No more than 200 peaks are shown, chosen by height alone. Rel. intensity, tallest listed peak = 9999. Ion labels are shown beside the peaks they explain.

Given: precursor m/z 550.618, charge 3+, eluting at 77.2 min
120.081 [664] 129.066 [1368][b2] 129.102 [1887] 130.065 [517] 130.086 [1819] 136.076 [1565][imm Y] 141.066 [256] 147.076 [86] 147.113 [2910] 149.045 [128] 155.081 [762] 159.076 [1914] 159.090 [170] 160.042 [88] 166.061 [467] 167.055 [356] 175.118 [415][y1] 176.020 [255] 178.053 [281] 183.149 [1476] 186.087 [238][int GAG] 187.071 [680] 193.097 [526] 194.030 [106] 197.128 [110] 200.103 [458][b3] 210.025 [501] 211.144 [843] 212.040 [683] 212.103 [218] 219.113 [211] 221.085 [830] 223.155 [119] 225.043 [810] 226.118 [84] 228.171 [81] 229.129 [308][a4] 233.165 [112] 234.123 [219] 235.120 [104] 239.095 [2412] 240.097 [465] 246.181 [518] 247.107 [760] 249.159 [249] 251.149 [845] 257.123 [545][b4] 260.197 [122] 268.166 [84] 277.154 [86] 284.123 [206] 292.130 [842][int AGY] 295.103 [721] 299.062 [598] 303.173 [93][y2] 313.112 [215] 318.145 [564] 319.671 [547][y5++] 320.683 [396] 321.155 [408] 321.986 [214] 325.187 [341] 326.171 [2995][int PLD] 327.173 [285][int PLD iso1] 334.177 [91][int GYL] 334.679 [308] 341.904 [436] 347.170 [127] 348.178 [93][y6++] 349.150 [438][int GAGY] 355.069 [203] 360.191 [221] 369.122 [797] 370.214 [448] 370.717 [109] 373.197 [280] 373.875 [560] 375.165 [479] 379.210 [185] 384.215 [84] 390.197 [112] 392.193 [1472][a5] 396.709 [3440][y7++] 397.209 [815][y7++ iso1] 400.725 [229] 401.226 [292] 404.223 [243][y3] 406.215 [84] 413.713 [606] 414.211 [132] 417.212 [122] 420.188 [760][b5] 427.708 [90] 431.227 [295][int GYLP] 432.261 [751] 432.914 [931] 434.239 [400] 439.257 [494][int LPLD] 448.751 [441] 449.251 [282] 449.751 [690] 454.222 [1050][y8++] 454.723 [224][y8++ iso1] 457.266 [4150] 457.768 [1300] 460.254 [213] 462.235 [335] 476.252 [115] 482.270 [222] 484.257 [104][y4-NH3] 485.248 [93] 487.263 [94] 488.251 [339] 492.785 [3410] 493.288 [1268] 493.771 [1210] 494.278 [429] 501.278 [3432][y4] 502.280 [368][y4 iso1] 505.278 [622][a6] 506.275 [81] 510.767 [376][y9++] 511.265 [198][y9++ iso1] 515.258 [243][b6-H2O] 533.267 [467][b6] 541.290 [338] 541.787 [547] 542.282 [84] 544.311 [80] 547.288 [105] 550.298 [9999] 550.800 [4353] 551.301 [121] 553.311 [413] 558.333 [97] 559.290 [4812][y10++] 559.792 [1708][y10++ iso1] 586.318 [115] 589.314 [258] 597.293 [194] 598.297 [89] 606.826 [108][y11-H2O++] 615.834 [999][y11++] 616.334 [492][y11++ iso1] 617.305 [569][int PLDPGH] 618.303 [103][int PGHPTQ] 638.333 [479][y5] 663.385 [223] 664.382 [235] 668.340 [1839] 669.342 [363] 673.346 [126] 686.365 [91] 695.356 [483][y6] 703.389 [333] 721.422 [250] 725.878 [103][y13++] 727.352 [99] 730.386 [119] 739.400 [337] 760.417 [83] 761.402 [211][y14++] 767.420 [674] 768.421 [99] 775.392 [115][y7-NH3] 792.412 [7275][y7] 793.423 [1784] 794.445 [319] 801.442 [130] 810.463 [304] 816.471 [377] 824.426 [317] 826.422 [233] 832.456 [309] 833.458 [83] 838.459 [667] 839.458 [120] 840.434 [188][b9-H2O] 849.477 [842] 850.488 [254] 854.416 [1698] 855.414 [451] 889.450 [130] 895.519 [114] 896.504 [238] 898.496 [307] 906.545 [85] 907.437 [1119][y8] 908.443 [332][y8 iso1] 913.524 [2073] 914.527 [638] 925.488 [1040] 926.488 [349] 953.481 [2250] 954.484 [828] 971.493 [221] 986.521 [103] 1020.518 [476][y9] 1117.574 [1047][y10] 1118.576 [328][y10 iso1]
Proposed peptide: AGAGYLPLDPGHPTQR
Probability correct: 99%
Modified residues: none
Calculated monoisotopic mass: 1648.8322 Da
Explained intensity: 34%
Bond coverage: 14 of 15
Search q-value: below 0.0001
Protein: PvdL (pvdL, Q9I157)
Location: 3786-3801
Neutral mass: 1648.832 Da
Residues whose order the peaks leave open: A1-G2

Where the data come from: Species: Pseudomonas aeruginosa PAO1. Recorded for this sample: strain: PAO1; material: cell lysate; medium: iron-starvation medium. Protein digestion was performed with trypsin. The instrument used was Q Exactive.